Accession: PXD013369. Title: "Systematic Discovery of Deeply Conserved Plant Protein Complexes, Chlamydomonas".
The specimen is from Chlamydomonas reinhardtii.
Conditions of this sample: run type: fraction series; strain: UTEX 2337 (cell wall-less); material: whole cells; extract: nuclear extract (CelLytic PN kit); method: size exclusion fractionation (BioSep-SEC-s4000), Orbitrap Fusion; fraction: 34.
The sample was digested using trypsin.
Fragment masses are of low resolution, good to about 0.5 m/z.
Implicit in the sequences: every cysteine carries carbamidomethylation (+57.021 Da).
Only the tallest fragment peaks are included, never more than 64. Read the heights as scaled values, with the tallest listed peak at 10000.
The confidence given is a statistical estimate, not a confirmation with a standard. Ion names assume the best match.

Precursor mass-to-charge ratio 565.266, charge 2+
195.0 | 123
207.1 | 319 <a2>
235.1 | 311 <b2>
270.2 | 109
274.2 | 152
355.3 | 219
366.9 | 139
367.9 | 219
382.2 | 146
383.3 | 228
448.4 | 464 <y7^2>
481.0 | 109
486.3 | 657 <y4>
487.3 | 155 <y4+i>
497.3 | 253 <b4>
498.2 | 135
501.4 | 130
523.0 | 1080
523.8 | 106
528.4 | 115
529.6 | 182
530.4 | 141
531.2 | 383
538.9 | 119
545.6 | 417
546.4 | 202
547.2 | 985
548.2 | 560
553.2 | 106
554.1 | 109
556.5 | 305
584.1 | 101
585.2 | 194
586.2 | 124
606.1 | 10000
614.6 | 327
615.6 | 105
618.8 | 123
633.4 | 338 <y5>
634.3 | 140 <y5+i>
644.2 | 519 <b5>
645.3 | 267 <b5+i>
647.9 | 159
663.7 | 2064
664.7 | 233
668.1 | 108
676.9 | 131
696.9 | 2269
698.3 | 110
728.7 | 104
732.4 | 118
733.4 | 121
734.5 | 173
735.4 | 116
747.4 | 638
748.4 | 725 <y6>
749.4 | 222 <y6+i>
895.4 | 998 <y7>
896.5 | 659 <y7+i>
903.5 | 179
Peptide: AYFDFPDVR
Certainty: 90%
Competing matches: none close
PTMs: none
Elemental formula: C54H72N12O15
Intensity explained: 20%